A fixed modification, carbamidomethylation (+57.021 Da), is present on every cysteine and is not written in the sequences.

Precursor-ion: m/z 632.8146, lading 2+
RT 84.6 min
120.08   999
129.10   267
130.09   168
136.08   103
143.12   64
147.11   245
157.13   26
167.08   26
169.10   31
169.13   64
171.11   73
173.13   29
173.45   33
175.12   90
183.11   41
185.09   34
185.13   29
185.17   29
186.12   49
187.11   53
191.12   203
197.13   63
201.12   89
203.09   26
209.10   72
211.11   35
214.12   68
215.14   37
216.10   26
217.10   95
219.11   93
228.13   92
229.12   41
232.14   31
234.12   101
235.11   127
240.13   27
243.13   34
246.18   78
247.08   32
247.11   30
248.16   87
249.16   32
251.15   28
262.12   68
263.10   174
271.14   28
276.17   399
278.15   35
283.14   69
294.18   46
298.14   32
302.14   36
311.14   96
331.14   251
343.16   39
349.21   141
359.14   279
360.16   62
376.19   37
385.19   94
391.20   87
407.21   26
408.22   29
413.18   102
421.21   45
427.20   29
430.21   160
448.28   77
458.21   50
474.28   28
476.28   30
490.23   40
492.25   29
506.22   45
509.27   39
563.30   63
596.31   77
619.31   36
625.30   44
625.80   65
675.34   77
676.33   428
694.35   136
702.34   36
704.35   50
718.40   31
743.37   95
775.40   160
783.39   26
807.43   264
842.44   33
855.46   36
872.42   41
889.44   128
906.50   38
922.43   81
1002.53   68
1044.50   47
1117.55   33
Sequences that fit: {"FDLNVGIDN(deam)TR": "tentative, 50%", "FDLNVGLDN(deam)TR": "tentative, 50%"}
The I/L forms fit the peaks equally well.
Identified fragments for the leading candidate:
175.12  y1
276.17  y2
391.20  y3
506.22  y4
619.31  y5
676.33  y6
775.40  y7
889.44  y8
1002.53  y9
1117.55  y10
263.10  b2
376.19  b3
490.23  b4
872.42  y8-NH3
235.11  a2
271.14  int. NVG
343.16  int. DLN
120.08  immonium F

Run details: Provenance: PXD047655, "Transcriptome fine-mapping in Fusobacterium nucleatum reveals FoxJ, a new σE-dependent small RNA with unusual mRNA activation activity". Sample from Fusobacterium nucleatum subsp. nucleatum ATCC 23726. Sample conditions: strain: ATCC 23726; material: cells; genome: NZ_CP028109.1. The peptides come from proteins digested with trypsin. Data were collected with HCD fragmentation on Orbitrap Fusion.